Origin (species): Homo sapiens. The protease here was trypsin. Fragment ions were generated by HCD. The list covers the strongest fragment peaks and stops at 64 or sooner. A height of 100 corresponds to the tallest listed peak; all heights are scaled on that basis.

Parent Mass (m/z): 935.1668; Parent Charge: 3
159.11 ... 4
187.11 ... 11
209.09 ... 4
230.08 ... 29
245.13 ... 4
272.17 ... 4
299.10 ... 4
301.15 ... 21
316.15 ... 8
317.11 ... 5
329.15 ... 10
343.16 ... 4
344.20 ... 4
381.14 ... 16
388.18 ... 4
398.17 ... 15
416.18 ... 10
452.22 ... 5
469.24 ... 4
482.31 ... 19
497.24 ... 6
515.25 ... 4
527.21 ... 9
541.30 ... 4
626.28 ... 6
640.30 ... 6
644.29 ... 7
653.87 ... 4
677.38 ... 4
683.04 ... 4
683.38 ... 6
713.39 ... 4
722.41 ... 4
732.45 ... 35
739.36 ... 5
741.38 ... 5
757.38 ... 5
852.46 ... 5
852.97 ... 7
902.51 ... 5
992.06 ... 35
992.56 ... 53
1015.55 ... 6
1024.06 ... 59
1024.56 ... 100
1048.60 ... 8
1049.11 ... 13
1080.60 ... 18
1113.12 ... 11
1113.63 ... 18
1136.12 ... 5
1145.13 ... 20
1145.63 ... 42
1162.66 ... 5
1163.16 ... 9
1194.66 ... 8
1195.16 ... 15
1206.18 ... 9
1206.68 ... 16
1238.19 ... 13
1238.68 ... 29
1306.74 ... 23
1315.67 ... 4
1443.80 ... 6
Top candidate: GGDVSVELPFVLM(+15.99)HPKPHDHIPLPR - very high
Mass error: +5.2 ppm; Backbone bonds with an ion: 13 of 24; From protein: Beta-arrestin-2 (ARRB2, P32121); Residues whose order the peaks leave open: G1-D3, P9-V11, L12-M13, P15-K16, P17-D19, H20-I21, P22-L23, P24-R25
Peak assignments:
mz,ion
1024.56,y17²⁺+i
1024.06,y17²⁺
992.56,y17-CH4SO²⁺+i
1145.63,y19²⁺+i
992.06,y17-CH4SO²⁺
732.45,y6
230.08,b3
1306.74,y11
301.15,a4
1145.13,y19²⁺
482.31,y4
1113.63,y19-CH4SO²⁺+i
1080.60,y18²⁺
398.17,b5-H2O
1195.16,y20²⁺+i
1049.11,y18-CH4SO²⁺+i
1113.12,y19-CH4SO²⁺
416.18,b5
329.15,b4
1163.16,y20-CH4SO²⁺+i
1194.66,y20²⁺
1048.60,y18-CH4SO²⁺
316.15,int SVE
852.97,y14²⁺+i
644.29,b7
1015.55,y17-NH3²⁺
1443.80,y12
626.28,b7-H2O
497.24,b6-H2O
741.38,int PFVLM(+15.99)H
757.38,b8
739.36,b8-H2O
852.46,y14²⁺
1136.12,y19-H2O²⁺
1162.66,y20-CH4SO²⁺
653.87,y11²⁺
515.25,b6
272.17,y2
541.30,y9²⁺
388.18,a5
344.20,int PFV
722.41,y12²⁺